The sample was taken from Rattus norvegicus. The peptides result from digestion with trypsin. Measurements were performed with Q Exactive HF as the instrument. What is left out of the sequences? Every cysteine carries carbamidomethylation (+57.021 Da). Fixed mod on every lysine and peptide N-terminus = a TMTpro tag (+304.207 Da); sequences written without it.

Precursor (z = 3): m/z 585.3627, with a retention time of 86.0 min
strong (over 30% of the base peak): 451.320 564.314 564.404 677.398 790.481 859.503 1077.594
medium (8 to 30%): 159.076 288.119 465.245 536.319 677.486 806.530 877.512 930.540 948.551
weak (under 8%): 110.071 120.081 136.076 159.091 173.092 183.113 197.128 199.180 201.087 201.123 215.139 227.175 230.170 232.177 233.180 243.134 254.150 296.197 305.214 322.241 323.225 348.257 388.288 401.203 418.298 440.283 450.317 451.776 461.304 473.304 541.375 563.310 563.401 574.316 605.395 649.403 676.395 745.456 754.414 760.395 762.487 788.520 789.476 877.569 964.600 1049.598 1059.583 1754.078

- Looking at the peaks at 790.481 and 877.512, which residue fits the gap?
  Taking the difference yields 87.031, in agreement with serine (S), residue mass 87.032.

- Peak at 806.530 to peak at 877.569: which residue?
  The two peaks differ by 71.039; this matches alanine (A), residue mass 71.037.

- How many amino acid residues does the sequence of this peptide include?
  A total of 10 residues.

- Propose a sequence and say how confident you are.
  {"CVLLSAEILK": "confident"}

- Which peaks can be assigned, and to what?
  159.08  internal SA
173.09  internal AE-CO
183.11  internal LS-H2O
199.18  internal LL-CO
201.09  internal AE
201.12  internal LS
215.14  internal EI-CO
227.18  internal LL
243.13  internal EI
288.12  internal SAE
305.21  tag ion
401.20  internal LSAE
451.32  y(1)
465.25  b(1)
536.32  a(2)
564.31  b(2)
564.40  y(2)
649.40  a(3)
677.40  b(3)
677.49  y(3)
762.49  a(4)
788.52  y(4)-H2O
790.48  b(4)
806.53  y(4)
859.50  b(5)-H2O
877.51  b(5)
877.57  y(5)
930.54  b(6)-H2O
948.55  b(6)
964.60  y(6)
1049.60  a(7)
1059.58  b(7)-H2O
1077.59  b(7)
1754.08  precursor